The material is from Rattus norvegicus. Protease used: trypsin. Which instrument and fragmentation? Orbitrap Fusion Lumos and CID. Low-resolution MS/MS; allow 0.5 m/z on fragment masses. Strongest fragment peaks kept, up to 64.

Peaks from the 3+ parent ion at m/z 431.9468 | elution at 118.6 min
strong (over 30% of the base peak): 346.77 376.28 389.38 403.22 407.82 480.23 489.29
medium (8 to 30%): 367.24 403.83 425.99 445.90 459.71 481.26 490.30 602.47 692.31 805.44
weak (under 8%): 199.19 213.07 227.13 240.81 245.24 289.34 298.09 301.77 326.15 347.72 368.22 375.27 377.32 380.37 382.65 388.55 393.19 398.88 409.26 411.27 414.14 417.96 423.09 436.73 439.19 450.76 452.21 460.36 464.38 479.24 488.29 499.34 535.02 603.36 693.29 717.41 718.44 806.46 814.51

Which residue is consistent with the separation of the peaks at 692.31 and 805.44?
gap=113.13; residue=leucine or isoleucine (L/I); residue mass=113.08

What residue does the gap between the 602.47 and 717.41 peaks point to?
gap=114.94; residue=aspartate (D); residue mass=115.03

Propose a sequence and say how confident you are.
{"(+229.16)-LHPDIIK(+229.16)": "98%"}

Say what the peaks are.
{"245.24": "y2++", "301.77": "y3++", "346.77": "b4++", "376.28": "y1", "377.32": "y1 13C", "403.22": "b5++", "407.82": "y5++", "425.99": "parent-H2O+++", "450.76": "b6-H2O++", "459.71": "b6++", "480.23": "b2", "481.26": "b2 13C", "489.29": "y2", "490.30": "y2 13C", "602.47": "y3", "603.36": "y3 13C", "692.31": "b4", "693.29": "b4 13C", "717.41": "y4", "718.44": "y4 13C", "805.44": "b5", "806.46": "b5 13C", "814.51": "y5"}

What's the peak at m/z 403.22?
m/z 403.22 corresponds to b5++, i.e. the first 5 residues (LHPDI), charge 2+.

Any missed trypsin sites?
Zero.

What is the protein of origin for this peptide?
Olfactory receptor (Or51aa2, D4AD64), residues 182 to 188.